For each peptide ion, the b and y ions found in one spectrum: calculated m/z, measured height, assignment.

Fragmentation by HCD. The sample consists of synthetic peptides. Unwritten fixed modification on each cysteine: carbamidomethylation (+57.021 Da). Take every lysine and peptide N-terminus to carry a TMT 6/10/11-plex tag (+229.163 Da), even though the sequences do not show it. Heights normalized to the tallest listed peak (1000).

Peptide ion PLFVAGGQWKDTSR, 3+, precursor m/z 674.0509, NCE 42
363.199,1000 y3
587.375,740 b3
440.307,590 b2
175.119,560 y1
686.444,300 b4
1334.701,150 y10
1263.664,130 y9
757.481,120 b5
478.226,110 y4
262.151,100 y2
790.923,100 y12 2+
829.477,100 b11 2+
667.854,90 y10 2+
999.582,90 b8
717.389,80 y11 2+
871.524,80 b7
1433.770,80 y11
327.223,60 b1
814.502,60 b6
632.336,50 y9 2+
847.465,50 y13 2+
511.285,40 y6 2+
1021.563,40 y6
1580.838,30 y12
575.314,20 y7 2+
603.825,20 y8 2+
835.484,20 y5
1206.643,20 y8
418.245,10 y5 2+
771.964,10 b10 2+
1149.621,10 y7

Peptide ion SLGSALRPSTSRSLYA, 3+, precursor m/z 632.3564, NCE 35
981.500,1000 y9
457.785,980 b7 2+
645.377,880 b5
609.336,700 y5
253.118,390 y2
574.340,330 b4
758.461,230 b6
317.202,170 b1
733.392,170 y14 2+
789.934,160 y15 2+
491.254,130 y9 2+
643.867,130 b11 2+
884.447,120 y8
600.351,110 b10 2+
487.308,100 b3
797.415,90 y7
430.286,80 b2
696.367,60 y6
569.304,50 y10 2+
625.846,50 y11 2+
549.827,40 b9 2+
704.881,40 y13 2+
661.365,30 y12 2+
366.202,20 y3

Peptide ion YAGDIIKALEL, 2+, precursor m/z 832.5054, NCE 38
636.319,1000 b4
645.895,820 b8 2+
610.376,780 b7 2+
766.958,660 b10 2+
393.234,630 b1
702.437,610 b9 2+
749.403,360 b5
862.487,300 b6
464.271,290 b2
802.524,290 y5
1028.692,180 y7
915.608,140 y6
1271.777,140 y10
1200.740,100 y9
521.292,80 b3
1143.719,30 y8
1219.745,20 b7
261.145,10 y2

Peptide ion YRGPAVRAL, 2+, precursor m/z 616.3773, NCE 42
515.311,1000 b7 2+
683.420,785 y7
550.830,523 b8 2+
873.514,323 b6
342.214,308 y7 2+
393.234,261 b1
549.335,261 b2
387.727,200 b5 2+
626.398,185 y6
774.446,185 b5
203.139,169 y2
132.102,154 y1
359.240,138 y3
437.261,108 b6 2+
839.521,77 y8
420.264,62 y8 2+
458.309,62 y4
606.356,62 b3

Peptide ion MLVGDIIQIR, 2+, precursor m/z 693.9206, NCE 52
361.211,1000 b1
745.412,960 b5
175.119,770 y1
474.295,590 b2
573.363,190 b3
642.430,190 y5
288.203,140 y2
630.385,120 b4
416.262,70 y3
529.346,50 y4
858.496,50 b6
814.478,20 y7
913.547,20 y8

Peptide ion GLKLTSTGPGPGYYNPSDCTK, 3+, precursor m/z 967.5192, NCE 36
936.466,1000 y6
685.924,480 b10 2+
762.961,410 b12 2+
637.354,360 y3
608.887,350 b8 2+
1050.509,320 y7
844.493,270 b13 2+
1216.767,260 b8
376.276,250 y1
1213.572,210 y8
752.381,180 y4
839.413,180 y5
983.046,180 b15 2+
468.737,150 y6 2+
1159.745,150 b7
580.376,130 b7 2+
1370.841,130 b10
477.323,120 y2
486.336,90 b5 2+
870.618,90 b4
926.024,90 b14 2+
971.665,90 b5
1058.697,90 b6
757.534,80 b3
529.852,70 b6 2+
765.858,70 y11 2+
842.896,60 y13 2+
657.413,50 b9 2+
1530.710,50 y11
379.270,40 b3 2+
435.812,40 b4 2+
1376.635,40 y9
1433.657,40 y10
287.192,30 b1
400.276,30 b2
734.450,30 b11 2+
1587.731,30 y12
525.758,20 y7 2+
607.290,20 y8 2+
871.406,20 y14 2+
1524.915,20 b12
717.332,10 y10 2+
1684.784,10 y13
1687.978,10 b13
1741.805,10 y14